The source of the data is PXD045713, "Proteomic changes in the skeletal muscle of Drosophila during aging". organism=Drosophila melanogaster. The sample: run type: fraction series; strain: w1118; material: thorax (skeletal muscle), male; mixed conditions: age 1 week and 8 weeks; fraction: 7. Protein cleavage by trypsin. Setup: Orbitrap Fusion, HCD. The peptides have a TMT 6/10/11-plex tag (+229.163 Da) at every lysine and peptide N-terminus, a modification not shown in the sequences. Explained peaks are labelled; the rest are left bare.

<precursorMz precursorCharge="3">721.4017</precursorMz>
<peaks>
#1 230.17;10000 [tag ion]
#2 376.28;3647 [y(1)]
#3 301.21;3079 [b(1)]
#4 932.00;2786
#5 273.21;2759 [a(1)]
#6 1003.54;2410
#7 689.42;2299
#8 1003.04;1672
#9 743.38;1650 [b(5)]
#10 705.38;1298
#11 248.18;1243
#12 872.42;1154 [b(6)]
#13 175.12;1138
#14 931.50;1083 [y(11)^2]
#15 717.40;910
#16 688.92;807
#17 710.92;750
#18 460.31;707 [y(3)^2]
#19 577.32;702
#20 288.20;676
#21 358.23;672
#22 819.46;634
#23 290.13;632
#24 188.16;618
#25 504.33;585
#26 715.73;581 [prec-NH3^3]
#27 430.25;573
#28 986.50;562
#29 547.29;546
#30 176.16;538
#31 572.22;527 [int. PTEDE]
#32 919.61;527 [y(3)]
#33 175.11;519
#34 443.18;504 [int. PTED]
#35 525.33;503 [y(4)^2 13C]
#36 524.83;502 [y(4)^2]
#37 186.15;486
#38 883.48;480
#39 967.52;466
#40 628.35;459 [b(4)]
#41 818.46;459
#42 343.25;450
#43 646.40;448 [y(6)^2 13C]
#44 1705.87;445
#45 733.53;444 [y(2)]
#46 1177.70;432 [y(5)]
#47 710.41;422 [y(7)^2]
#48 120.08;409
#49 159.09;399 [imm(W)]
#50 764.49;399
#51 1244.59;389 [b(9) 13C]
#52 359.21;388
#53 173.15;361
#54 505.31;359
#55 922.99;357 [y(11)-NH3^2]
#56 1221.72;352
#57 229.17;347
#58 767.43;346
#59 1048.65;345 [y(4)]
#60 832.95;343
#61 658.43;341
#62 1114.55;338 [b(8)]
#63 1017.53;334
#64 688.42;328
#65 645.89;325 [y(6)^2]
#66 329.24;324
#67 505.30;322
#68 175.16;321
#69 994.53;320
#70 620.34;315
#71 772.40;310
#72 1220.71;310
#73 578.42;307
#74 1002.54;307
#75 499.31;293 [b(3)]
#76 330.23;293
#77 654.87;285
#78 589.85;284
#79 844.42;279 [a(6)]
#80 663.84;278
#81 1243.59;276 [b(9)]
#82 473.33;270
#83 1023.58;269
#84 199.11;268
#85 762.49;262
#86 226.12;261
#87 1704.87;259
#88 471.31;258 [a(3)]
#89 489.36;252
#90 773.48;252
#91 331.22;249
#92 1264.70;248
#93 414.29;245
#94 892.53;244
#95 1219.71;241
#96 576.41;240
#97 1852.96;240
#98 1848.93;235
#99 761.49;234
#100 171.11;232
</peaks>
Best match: APTEDEIEEWKK
Confidence: firm
Other possibilities: none close
Modifications: only the fixed ones | Elemental formula: C89[13C]12H159N18[15N]3O30 | Bonds covered: 10 of 11 | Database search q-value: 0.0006 | Protein match: Pre-mRNA-splicing factor Slu7 (Slu7, Q9VAQ7) | Species: Drosophila melanogaster | Precursor neutral mass: 2161.183 Da | Residues whose order the peaks leave open: P2-T3